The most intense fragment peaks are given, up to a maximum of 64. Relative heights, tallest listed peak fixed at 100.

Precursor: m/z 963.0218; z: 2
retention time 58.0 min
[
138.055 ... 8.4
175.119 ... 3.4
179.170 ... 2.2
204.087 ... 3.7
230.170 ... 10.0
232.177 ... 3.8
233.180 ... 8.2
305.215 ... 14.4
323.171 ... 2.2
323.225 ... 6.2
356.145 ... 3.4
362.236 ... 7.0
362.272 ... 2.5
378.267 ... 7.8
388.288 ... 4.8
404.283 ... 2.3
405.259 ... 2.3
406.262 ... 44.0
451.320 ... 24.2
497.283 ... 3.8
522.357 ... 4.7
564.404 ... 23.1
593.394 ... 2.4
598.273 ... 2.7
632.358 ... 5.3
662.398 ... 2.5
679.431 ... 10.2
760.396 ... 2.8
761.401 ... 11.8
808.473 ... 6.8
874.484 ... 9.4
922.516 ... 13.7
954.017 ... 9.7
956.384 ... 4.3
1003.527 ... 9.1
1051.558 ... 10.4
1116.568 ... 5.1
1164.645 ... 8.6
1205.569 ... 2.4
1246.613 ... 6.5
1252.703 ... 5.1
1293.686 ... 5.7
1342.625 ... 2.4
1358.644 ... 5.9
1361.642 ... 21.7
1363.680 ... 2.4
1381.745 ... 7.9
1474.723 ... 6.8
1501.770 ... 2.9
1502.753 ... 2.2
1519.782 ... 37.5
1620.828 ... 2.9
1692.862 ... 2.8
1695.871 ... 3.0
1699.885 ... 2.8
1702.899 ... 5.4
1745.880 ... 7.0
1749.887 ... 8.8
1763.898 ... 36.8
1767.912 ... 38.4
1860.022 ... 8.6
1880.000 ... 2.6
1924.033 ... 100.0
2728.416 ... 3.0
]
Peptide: (tmtpro)-TPEELENEDLK(tmtpro)
Confidence: high, 99%
Share of listed intensity explained: 47% | Bond coverage: 9 of 10 | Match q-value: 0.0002 | Protein: SEC14-like protein 1 (Sec14l1, A6HL08) | Residues: 509-519 | Neutral mass: 1924.029 Da
Fragment annotation: {"cleaved tag": 305.215, "internal-PEE": 356.145, "a1": 378.267, "b1": 406.262, "y1": 451.320, "y2": 564.404, "internal-PEELE": 598.273, "b3": 632.358, "y3": 679.431, "y10²⁺": 760.396, "b4": 761.401, "y4": 808.473, "b5": 874.484, "y5": 922.516, "prec-H2O²⁺": 954.017, "b6": 1003.527, "y6": 1051.558, "y7": 1164.645, "b8": 1246.613, "y8": 1293.686, "b9": 1361.642, "b10": 1474.723, "y10-H2O": 1501.770, "y10-NH3": 1502.753, "y10": 1519.782}

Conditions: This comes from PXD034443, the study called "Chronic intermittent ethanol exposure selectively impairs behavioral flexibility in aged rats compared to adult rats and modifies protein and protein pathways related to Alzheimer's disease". The specimen is from Rattus norvegicus. Cleaved with trypsin. Instrument | Q Exactive HF.